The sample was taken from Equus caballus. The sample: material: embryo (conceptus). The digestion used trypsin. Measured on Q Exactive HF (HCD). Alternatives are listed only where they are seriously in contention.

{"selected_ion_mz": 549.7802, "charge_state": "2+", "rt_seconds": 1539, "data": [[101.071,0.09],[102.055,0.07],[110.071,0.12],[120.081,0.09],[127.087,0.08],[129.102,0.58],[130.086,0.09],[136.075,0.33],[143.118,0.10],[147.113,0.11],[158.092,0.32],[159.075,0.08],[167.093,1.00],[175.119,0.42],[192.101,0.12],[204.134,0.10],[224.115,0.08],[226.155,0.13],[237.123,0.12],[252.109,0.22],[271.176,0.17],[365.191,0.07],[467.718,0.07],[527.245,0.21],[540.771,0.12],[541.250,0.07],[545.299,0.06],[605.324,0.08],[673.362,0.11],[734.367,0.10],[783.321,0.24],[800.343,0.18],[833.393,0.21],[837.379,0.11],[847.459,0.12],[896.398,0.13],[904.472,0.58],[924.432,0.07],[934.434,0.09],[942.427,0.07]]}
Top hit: H[+57.0215]GIESTLER
Match confidence: 0.50
Not ruled out: [+57.0215]-HGIESTLER, probability 0.40
Same sequence; the site is what is uncertain.
Measured neutral mass: 1097.546 Da
Peaks accounted for (first sequence): a1 = 167.093, y8 = 904.472, y1 = 175.119, y1-NH3 = 158.092, b2 = 252.109, parent-H2O²⁺ = 540.771, Imm-H = 110.071, y7 = 847.459, y6 = 734.367, y5 = 605.324, a2 = 224.115, b3 = 365.191, b8 = 924.432, Imm-E = 102.055